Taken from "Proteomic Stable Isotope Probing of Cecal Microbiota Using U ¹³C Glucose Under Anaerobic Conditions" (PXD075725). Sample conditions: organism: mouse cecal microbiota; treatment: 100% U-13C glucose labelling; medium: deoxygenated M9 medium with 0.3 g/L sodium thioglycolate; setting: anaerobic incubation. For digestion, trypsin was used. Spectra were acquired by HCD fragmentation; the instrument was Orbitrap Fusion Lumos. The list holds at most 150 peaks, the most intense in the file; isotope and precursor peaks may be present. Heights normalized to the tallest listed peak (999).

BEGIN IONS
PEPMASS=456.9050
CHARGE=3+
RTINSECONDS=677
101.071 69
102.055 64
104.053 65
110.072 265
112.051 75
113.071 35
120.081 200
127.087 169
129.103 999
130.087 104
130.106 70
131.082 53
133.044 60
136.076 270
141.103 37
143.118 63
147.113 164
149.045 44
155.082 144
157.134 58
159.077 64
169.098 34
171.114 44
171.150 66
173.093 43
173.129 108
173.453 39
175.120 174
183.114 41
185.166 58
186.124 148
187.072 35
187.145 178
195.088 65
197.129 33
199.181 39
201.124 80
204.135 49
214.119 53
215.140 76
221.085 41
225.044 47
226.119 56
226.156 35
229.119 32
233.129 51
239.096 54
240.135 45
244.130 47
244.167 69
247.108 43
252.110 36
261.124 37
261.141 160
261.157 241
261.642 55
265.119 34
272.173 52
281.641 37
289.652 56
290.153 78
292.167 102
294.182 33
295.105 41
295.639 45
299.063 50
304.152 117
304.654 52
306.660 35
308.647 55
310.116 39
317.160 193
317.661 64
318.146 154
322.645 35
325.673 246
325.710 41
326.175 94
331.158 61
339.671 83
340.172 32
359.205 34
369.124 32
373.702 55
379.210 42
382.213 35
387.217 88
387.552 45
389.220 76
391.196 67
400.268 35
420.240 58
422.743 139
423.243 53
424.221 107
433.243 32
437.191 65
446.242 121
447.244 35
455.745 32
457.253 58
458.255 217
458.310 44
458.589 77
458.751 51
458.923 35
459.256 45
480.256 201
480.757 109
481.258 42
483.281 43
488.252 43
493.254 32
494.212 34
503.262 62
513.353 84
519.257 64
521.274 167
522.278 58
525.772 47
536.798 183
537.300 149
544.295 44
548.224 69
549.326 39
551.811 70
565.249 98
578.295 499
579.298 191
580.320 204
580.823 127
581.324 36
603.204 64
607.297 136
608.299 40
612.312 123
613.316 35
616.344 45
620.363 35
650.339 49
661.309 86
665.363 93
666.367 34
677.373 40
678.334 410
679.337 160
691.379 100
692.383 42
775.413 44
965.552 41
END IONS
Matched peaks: y3 at 261.157, y3++ at 131.082, y4 at 424.221, y5 at 521.274, y5++ at 261.141, y6 at 578.295, y6++ at 289.652, y7 at 691.379, b3 at 379.210, b4 at 493.254, b5 at 607.297, b5++ at 304.152, b6 at 678.334, b6++ at 339.671, y3-NH3 at 244.130, b5-NH3++ at 295.639, b6-NH3 at 661.309, b6-NH3++ at 331.158, a5 at 579.298, a6 at 650.339, int GPY at 318.146, int PYK at 389.220, int HNNA at 437.191, int GPYK at 446.242, int QHNN at 494.212, immonium Q at 101.071, immonium H at 110.072, immonium Y at 136.076, y5++ isotope at 261.642, b5++ isotope at 304.654, b6++ isotope at 340.172, int GPYK isotope at 447.244, y5 isotope at 522.278, b5 isotope at 608.299, b6 isotope at 679.337, y7 isotope at 692.383
Matches:
#1 IQHNNAIGPYKGG, probability 99%
Formula: C60H93N19O18
Error: -1.0 ppm
Intensity explained: 32%
Bond coverage: 8 of 12
Neutral mass: 1367.693 Da
Cleavage: one end was not made by the enzyme
Order taken from the database: I1-H3, K11-G13